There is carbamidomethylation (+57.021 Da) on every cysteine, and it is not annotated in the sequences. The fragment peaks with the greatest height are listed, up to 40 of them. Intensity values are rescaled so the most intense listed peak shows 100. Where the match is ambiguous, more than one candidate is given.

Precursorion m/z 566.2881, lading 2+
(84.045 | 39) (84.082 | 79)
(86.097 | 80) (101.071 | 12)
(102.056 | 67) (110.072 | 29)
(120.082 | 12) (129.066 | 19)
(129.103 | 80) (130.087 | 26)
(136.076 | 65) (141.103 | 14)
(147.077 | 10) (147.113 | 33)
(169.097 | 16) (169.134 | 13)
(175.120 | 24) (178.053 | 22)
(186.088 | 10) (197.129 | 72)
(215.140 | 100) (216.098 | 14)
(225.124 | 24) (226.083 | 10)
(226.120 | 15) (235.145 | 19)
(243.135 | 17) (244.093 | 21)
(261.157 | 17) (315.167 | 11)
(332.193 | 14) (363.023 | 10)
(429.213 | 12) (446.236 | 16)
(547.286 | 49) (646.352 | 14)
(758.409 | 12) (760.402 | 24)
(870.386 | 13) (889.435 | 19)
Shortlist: {"EIENVTNANK": "confident"}
PTMs: none
Precursor error: +4.3 ppm
Cleavages seen: 8 of 9
Taxon: Plasmodium falciparum
Measured neutral mass: 1130.562 Da
Peaks accounted for: y1 = 147.113, y2 = 261.157, y3 = 332.193, y4 = 446.236, y5 = 547.286, y6 = 646.352, y7 = 760.402, y8 = 889.435, b2 = 243.135, y1-H2O = 129.103, y1-NH3 = 130.087, y3-NH3 = 315.167, y4-NH3 = 429.213, b2-H2O = 225.124, a1 = 102.056, a2 = 215.140, NA internal = 186.088, TN internal = 216.098, EN-H2O internal = 226.083, EN internal = 244.093, imm. E-H2O = 84.045, imm. K-NH3 = 84.082, imm. L/I = 86.097

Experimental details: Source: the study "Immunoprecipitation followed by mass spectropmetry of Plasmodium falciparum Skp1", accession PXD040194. Sampled organism(s): Plasmodium falciparum 3D7. Proteins were digested with trypsin. Fragmentation was carried out by HCD, with Q Exactive HF as the instrument.